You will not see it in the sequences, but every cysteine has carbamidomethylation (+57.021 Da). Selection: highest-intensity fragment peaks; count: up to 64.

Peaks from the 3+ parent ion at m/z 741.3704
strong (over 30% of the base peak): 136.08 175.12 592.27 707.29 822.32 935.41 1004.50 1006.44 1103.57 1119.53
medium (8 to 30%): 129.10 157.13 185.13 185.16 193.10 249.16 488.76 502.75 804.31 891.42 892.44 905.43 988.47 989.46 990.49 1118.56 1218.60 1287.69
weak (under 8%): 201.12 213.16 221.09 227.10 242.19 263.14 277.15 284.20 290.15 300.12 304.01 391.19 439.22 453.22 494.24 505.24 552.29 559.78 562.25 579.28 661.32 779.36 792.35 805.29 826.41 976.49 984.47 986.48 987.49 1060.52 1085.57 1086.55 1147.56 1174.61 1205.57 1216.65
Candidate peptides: {"IKNSPSDYVVLAIDDSNTDR": "secure"}
Mods: none; Formula: C94H152N26O36; Theoretical neutral mass: 2221.0863 Da; Precursor mass error: +1.4 ppm; Share of listed intensity explained: 78%; Cleavages seen: 13 of 19; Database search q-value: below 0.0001; Protein's organism: Helicobacter cinaedi; Residues the ladder does not order: I1-K2, N3-Y8
Fragment matches:
mz,ion
136.08,Y immonium
157.13,internal LA-CO
175.12,y1
185.13,internal LA
185.16,internal VL-CO
213.16,internal VL
242.19,b2
263.14,internal YV
284.20,internal VLA
290.15,y2
300.12,internal PSD
391.19,y3
453.22,b8^2
494.24,b9-NH3^2
502.75,b9^2
505.24,y4
552.29,b10^2
562.25,internal PSDYV
592.27,y5
661.32,internal PSDYVV
707.29,y6
804.31,y7-H2O
805.29,y7-NH3
822.32,y7
905.43,b8
935.41,y8
987.49,b9-NH3
1004.50,b9
1006.44,y9
1085.57,b10-H2O
1086.55,b10-NH3
1103.57,b10
1119.53,y10
1216.65,b11
1218.60,y11
1287.69,b12

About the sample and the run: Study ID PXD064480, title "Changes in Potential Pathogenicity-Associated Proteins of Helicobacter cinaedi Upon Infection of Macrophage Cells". Sample source (organism): Helicobacter cinaedi CCUG 18818 = ATCC BAA-847. Sample conditions: strain: ATCC BAA-847. Proteins were digested with trypsin. The instrument was Q Exactive HF.